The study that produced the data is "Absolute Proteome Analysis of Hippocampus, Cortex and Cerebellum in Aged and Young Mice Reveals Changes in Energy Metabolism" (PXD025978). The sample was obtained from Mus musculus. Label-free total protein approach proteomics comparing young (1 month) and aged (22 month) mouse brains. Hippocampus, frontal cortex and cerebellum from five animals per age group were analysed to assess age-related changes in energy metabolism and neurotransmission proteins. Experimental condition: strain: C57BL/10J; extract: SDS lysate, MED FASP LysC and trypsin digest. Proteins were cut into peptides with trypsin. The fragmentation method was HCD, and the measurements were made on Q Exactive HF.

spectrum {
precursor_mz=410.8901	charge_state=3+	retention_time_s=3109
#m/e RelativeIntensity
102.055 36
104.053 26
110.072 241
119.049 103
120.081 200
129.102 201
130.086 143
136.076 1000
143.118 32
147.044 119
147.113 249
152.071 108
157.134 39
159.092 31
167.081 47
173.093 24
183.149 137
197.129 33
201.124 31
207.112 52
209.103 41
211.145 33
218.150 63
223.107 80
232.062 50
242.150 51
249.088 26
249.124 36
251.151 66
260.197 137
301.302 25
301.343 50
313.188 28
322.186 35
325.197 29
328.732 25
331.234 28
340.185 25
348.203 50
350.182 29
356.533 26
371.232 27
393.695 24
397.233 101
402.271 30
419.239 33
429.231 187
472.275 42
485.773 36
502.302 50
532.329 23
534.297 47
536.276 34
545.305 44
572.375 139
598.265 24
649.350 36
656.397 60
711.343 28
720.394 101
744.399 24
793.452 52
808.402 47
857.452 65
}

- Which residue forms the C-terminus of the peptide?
  K = lysine.

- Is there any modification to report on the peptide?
  Yes (oxidation on M7).

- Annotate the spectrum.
  147.113: y1 +K
260.197: y2 +I
536.276: y4 +M[Oxidation]E
649.350: y5 +I
720.394: y6 +A
857.452: y7 +H
429.231: y7^2+
485.773: y8^2+ +L
534.297: y9^2+ +P
356.533: y9^3+
348.203: b6^2+
129.102: y1-H2O
130.086: y1-NH3
371.232: y3-H2O
472.275: y4-CH4SO
656.397: y6-CH4SO
793.452: y7-CH4SO
397.233: y7-CH4SO^2+
502.302: y9-CH4SO^2+
183.149: int. PL-CO
209.103: int. HA
211.145: int. PL
251.151: int. LH
322.186: int. LHA
419.239: int. PLHA
102.055: immonium E
104.053: immonium M
110.072: immonium H
136.076: immonium Y

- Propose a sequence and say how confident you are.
  YPLHAIM[Oxidation]EIK [99%]